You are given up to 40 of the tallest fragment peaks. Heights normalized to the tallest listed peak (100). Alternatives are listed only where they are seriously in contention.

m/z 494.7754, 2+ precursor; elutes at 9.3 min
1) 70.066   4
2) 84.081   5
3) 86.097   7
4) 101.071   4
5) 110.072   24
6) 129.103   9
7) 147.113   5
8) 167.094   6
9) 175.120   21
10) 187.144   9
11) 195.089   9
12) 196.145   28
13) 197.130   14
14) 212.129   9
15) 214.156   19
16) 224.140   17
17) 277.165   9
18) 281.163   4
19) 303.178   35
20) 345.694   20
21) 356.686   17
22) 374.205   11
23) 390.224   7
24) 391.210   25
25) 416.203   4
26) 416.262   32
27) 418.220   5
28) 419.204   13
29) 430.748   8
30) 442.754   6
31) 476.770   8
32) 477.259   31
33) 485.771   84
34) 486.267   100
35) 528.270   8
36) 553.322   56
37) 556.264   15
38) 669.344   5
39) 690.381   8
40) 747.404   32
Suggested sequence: QLGHHIGAR
Reliability: very strong, 99%
Other candidates: -
Modifications: none
Elemental formula: C42H69N17O11
Monoisotopic mass: 987.5362 Da
Mass error: +0.0 ppm
Explained intensity: 74%
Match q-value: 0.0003
Protein match: Nebulin (Neb, A0A571BF58)
Measured neutral mass: 987.536 Da
Assigned peaks:
486.27 precursor-NH3²⁺
485.77 precursor-H2O²⁺
553.32 y5
303.18 y3
416.26 y4
747.40 y7
110.07 imm. H
175.12 y1
345.69 y6²⁺
214.16 a2
224.14 b2-H2O
556.26 b5-NH3
419.20 b4-NH3
374.21 y7²⁺
277.17 y5²⁺
195.09 GH internal
430.75 y8²⁺
690.38 y6
86.10 imm. L/I
167.09 GH-CO internal
669.34 b6-NH3
418.22 b4-H2O
101.07 a1
281.16 b3-H2O

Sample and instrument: The sample was taken from Mus musculus. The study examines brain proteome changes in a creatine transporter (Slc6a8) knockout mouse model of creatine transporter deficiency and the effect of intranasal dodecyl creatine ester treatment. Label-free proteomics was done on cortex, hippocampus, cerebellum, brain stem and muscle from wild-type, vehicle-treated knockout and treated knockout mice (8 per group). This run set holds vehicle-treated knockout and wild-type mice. The proteins had been digested by trypsin. For these measurements the instrument was Q Exactive HF and fragmentation was done by HCD.